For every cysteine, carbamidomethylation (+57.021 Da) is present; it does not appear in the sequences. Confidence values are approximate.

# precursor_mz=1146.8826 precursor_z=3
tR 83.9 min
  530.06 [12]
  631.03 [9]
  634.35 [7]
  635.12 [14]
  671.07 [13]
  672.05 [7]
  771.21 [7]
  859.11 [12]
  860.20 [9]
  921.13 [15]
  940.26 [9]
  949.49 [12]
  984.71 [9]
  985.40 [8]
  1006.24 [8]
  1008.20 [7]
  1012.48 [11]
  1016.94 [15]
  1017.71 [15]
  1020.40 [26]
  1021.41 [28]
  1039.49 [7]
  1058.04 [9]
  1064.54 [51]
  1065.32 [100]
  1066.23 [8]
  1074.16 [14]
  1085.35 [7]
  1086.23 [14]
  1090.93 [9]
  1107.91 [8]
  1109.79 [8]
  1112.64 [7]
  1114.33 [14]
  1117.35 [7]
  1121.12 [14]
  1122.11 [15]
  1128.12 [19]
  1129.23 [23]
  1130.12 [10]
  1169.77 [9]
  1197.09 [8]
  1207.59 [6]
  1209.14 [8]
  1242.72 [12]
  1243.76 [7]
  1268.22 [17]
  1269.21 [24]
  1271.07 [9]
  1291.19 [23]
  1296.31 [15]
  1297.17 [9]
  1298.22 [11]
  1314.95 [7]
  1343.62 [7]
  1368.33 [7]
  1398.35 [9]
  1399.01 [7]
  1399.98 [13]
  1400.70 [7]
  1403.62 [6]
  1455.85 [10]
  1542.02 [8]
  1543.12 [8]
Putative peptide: LM[Oxidation]NEPIEGDEGDILGQLGAAMPQAIEVTPEER (0.90)
Modified residues: oxidation on M2 | Elemental formula: C145H236N38O54S2 | Theoretical neutral mass: 3437.6331 Da | Backbone bonds with an ion: 8 of 31 | Observed mass: 3437.626 Da
Annotated peaks:
- y4+, 530.06
- y5+, 631.03
- y7+, 859.11
- y11+, 1268.22
- y14++, 771.21
- b17++, 921.13
- b18++, 949.49
- b19++, 984.71
- b20++, 1020.40
- b21++, 1086.23
- b12-H2O+ or y25++, 1298.22
- y7+ isotope, 860.20

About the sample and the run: Proteins were subjected to digestion with trypsin. MS2 fragmentation method: CID. Fragment m/z values are accurate only to about 0.5.